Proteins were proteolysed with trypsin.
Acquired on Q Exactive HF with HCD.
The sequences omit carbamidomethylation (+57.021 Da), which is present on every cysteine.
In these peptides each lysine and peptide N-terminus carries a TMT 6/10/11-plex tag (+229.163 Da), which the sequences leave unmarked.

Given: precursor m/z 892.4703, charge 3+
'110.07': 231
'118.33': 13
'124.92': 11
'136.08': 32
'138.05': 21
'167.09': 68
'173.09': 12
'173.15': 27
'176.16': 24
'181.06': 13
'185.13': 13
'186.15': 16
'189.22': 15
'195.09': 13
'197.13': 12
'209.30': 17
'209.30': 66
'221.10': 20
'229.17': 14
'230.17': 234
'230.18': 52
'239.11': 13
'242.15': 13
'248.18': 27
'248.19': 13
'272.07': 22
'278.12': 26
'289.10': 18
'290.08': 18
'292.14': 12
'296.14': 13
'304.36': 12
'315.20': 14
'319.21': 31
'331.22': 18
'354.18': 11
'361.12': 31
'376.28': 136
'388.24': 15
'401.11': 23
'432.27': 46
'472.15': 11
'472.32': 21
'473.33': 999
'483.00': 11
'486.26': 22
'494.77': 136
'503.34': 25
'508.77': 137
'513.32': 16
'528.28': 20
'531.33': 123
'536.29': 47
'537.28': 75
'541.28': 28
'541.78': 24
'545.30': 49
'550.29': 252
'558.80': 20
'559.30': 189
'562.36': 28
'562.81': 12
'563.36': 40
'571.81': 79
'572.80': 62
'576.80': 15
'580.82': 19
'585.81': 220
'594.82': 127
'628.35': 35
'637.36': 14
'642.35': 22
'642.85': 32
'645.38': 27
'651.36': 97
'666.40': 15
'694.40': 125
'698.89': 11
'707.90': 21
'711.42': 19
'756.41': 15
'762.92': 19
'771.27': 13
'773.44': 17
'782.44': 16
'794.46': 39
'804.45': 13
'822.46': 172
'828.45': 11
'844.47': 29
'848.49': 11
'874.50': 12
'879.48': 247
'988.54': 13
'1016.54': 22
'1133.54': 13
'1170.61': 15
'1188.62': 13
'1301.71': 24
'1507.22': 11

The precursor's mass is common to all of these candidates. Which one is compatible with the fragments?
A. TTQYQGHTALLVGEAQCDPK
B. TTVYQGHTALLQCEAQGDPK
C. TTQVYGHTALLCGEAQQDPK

Best fit: B

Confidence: 0.99
Fragment matches: imm. H = 110.07, imm. Y = 136.08, internal-GH-CO = 167.09, internal-TA = 173.09, internal-AL = 185.13, internal-GH = 195.09, internal-HT-H2O = 221.10, tag ion = 230.17, internal-HT = 239.11, internal-LQ = 242.15, internal-CE-H2O = 272.07, internal-GHT-H2O = 278.12, internal-QC = 289.10, internal-CE = 290.08, internal-GHT = 296.14, b1 = 331.22, internal-CEA = 361.12, y1 = 376.28, b2 = 432.27, y2 = 473.33, a3 = 503.34, b7(2+) = 508.77, b3-H2O = 513.32, b3 = 531.33, b8-H2O(2+) = 550.29, b8(2+) = 559.30, b9-H2O(2+) = 585.81, b9(2+) = 594.82, y4-NH3 = 628.35, b10-H2O(2+) = 642.35, b10-H2O(2+) 13C = 642.85, y4 = 645.38, b10(2+) = 651.36, a4 = 666.40, b4 = 694.40, b11-H2O(2+) = 698.89, b11(2+) = 707.90, y5-NH3 = 756.41, b12-H2O(2+) = 762.92, y5 = 773.44, a5 = 794.46, b5-H2O = 804.45, b5 = 822.46, y6 = 844.47, b6 = 879.48, a7 = 988.54, b7 = 1016.54, y8 = 1133.54, b9-H2O = 1170.61, b9 = 1188.62, b10 = 1301.71